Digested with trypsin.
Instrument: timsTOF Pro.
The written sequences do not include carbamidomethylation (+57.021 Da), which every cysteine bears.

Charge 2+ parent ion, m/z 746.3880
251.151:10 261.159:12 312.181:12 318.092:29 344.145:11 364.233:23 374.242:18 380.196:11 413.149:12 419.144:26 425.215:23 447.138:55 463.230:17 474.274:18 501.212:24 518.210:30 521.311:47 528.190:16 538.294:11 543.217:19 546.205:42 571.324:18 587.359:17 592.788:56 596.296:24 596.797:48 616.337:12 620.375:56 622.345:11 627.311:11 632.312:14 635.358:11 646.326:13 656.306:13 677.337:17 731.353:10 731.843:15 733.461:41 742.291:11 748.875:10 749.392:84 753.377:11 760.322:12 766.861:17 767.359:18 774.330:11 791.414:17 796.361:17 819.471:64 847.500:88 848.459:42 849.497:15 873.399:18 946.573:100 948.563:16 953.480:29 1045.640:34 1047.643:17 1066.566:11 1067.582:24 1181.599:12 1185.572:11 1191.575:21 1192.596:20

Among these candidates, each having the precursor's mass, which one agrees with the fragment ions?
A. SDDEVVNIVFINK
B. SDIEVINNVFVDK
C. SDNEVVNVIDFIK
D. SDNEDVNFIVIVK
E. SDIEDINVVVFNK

Candidate A: SDDEVVNIVFINK.

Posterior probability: 98%
Assigned peaks: 261.159: y(2); 318.092: b(3); 344.145: int DEV; 374.242: y(3); 419.144: a(4); 447.138: b(4); 474.274: int NIVF; 518.210: a(5); 521.311: y(4); 528.190: b(5)-H2O; 546.205: b(5); 620.375: y(5); 733.461: y(6); 742.291: b(7)-NH3; 847.500: y(7); 946.573: y(8); 1045.640: y(9)